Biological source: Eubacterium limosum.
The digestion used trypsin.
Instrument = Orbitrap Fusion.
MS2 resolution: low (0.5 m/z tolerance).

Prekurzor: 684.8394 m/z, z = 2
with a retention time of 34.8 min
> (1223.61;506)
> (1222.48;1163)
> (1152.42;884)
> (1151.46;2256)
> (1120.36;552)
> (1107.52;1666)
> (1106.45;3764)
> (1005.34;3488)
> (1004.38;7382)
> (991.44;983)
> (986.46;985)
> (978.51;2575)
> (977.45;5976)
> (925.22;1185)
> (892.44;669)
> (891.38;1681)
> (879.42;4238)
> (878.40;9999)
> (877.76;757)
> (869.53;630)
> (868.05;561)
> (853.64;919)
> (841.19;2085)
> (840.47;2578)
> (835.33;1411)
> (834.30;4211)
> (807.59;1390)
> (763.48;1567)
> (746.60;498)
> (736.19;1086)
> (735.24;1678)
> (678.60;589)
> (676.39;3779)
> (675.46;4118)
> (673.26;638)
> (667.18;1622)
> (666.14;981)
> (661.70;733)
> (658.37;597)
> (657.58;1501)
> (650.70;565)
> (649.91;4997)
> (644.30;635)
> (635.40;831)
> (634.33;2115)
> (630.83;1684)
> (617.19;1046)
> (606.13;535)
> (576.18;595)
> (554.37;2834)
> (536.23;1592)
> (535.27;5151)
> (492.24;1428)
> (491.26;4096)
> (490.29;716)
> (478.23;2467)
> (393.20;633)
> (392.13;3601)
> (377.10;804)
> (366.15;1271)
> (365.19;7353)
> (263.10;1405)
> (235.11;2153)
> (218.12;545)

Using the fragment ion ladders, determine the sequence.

The precursor at m/z 684.8394 with charge 2+ has a neutral mass of 1367.664 Da.

y ions, from the C-terminus, starting at water plus a proton (19.018):
y2 218.12: +199.10 = a gap that could be A + K/Q
y3 365.19: +147.07 = F
y4 478.23: +113.04 = L/I
y5 535.27: +57.04 = G
y6 634.33: +99.06 = V
y7 763.48: +129.15 = E
y8 878.40: +114.92 = D
y9 977.45: +99.05 = V
y10 1106.45: +129.00 = E
How far from the last y ion to MH+? 262.22 = a gap that could be D + F, or D + M(+15.99), or M + M, or V + Y

b-ion series, N-terminus onward, starting at 1.007 (a proton):
b2 263.10: +262.09 = a gap that could be D + F, or D + M(+15.99), or M + M, or V + Y
b3 392.13: +129.03 = E
b4 491.26: +99.13 = V
b5 606.13: +114.87 = D
b6 735.24: +129.11 = E
b7 834.30: +99.06 = V
b8 891.38: +57.08 = G
b9 1004.38: +113.00 = L/I
b10 1151.46: +147.08 = F
b11 1222.48: +71.02 = A
(MH+ - H2O) less the final b ion: 128.18 = K/Q

Reading, N- to C-terminus: <gap 262.09>EVDEVGLFA(K/Q) (unresolved stretches are given as masses). I and L are not distinguished.

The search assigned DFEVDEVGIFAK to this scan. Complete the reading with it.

DF weighs 262.095, for the gap of 262.09.
Total: 1367.661 Da calculated, 1367.664 Da from the precursor.

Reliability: firm, 99%
Ions assigned: {"y8": 878.40, "b9": 1004.38, "y3": 365.19, "y9": 977.45, "y5": 535.27, "y8 isotope": 879.42, "b7": 834.30, "parent-H2O++": 675.46, "b4": 491.26, "y10": 1106.45, "b3": 392.13, "b9 isotope": 1005.34, "y9 isotope": 978.51, "y4": 478.23, "b10": 1151.46, "a2": 235.11, "y6": 634.33, "b8": 891.38, "b6": 735.24, "y10 isotope": 1107.52, "y5 isotope": 536.23, "y7": 763.48, "b4 isotope": 492.24, "b7 isotope": 835.33, "b2": 263.10, "y3 isotope": 366.15, "b11": 1222.48, "b9-H2O": 986.46, "b10 isotope": 1152.42, "y6 isotope": 635.40, "b8 isotope": 892.44, "b3 isotope": 393.20, "y2": 218.12, "b5": 606.13, "b11 isotope": 1223.61}